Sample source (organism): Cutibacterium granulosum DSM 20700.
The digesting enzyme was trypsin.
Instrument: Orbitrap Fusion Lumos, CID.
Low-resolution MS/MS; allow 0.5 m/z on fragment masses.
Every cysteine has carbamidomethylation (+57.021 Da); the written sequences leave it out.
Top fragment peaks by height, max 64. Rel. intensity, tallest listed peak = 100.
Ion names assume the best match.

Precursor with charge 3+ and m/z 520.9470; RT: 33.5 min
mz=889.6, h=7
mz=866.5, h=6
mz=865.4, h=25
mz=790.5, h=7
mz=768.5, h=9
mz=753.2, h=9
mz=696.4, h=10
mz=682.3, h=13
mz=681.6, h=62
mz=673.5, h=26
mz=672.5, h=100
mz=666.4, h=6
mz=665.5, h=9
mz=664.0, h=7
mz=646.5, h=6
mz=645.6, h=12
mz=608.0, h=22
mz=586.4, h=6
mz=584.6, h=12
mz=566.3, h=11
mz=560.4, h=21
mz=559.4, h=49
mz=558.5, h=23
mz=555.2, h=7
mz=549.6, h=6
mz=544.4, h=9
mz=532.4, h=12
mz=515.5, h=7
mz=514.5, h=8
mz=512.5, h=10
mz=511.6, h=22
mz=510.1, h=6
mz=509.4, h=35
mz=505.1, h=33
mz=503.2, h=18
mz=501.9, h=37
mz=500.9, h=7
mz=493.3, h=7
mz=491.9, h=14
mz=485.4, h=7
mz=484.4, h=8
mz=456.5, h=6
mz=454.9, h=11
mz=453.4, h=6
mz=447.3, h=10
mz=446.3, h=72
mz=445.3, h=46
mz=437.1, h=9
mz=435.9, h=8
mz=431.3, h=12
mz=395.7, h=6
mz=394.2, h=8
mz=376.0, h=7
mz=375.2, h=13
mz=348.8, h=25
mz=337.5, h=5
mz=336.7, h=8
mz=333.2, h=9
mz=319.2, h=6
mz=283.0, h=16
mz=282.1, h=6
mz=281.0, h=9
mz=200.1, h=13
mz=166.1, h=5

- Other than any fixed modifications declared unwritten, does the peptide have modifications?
  No, nothing to report.

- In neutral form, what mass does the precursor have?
  That works out to 1559.819 Da: (m/z − 1.00728) × 3.

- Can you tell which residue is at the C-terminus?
  Residue: arginine (R).

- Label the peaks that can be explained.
  200.1	b2
348.8	y6(2+)
375.2	y3
394.2	b4
446.3	y4
447.3	y4 isotope
454.9	y13(3+)
501.9	b10(2+)
509.4	b5
558.5	b11(2+)
559.4	y5
560.4	y5 isotope
584.6	y11(2+)
672.5	y13-H2O(2+)
681.6	y13(2+)
696.4	y6
865.4	b9
866.5	b9 isotope

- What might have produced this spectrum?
  AQGHDVTGVHLALSR, probability 99%

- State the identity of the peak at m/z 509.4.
  m/z 509.4 is assigned as b5, that is, the first 5 residues (AQGHD), charge 1+.